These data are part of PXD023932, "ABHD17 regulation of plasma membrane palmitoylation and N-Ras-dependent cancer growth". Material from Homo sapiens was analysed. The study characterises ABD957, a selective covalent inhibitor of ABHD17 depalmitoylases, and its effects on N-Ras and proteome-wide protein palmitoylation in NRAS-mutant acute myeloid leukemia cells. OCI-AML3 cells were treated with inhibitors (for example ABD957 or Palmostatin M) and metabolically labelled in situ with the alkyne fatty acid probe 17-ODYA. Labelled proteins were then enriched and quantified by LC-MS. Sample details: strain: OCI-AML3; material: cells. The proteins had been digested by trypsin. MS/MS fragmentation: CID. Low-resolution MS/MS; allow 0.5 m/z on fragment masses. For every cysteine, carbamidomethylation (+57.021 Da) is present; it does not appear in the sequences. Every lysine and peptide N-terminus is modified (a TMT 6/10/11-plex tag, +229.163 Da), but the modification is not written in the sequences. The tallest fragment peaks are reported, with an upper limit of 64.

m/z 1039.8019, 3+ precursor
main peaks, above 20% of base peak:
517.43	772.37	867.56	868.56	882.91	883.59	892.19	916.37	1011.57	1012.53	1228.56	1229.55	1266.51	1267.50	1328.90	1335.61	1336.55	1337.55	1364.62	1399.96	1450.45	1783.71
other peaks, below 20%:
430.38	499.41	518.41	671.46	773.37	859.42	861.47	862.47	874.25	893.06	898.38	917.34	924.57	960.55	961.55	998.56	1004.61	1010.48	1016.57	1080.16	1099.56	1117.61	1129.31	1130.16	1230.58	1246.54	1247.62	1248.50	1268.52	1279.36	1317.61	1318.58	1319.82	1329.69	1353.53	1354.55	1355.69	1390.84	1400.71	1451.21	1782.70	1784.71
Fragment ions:
1335.61  y13
1336.55  y13 13C
867.56  b7
517.43  b3
892.19  b16^2
1011.57  b9
868.56  b7 13C
1012.53  b9 13C
1399.96  b26^2
1783.71  b16 13C
1328.90  b24^2
1450.45  b27^2
882.91  b16-H2O^2
1782.70  b16
1129.31  b20^2
924.57  b8
430.38  b2
518.41  b3 13C
1319.82  b24-H2O^2
861.47  y9
1317.61  y13-H2O
1318.58  y13-H2O 13C
671.46  b5
1390.84  b26-H2O^2
960.55  y10
862.47  y9 13C
1279.36  b23^2
499.41  b3-H2O
Rank 1: EASPGPVGSPDEEDGEPDYVNGEVAATEA
Match confidence: 0.90
Mods: only the fixed ones
Elemental formula: C128[13C]4H198N31[15N]O55
Calculated monoisotopic mass: 3116.3785 Da
Error: +1.7 ppm
Protein: Linker for activation of T-cells family member 2 (LAT2, Q9GZY6)
Neutral mass: 3116.384 Da